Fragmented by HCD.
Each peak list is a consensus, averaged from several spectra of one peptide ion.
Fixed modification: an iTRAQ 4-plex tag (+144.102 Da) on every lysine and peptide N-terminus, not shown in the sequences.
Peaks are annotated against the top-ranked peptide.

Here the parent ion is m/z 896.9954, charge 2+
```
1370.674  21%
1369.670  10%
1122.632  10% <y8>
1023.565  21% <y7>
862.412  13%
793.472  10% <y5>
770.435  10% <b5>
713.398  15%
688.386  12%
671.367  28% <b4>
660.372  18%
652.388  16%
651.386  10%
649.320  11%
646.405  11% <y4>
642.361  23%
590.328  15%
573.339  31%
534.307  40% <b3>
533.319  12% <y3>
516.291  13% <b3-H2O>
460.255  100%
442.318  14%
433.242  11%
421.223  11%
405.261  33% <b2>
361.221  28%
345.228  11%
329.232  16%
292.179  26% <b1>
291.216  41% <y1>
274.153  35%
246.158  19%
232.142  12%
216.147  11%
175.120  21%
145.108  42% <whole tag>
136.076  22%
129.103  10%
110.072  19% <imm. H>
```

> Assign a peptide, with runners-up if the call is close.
{"FIEHVTEFLQNK": "99%"}

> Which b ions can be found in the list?
b1, b2, b3, b4 and b5.

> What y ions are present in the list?
y1, y3, y4, y5, y7 and y8.

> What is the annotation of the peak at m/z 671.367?
m/z 671.367 corresponds to b4, i.e. the first 4 residues (FIEH), charge 1+.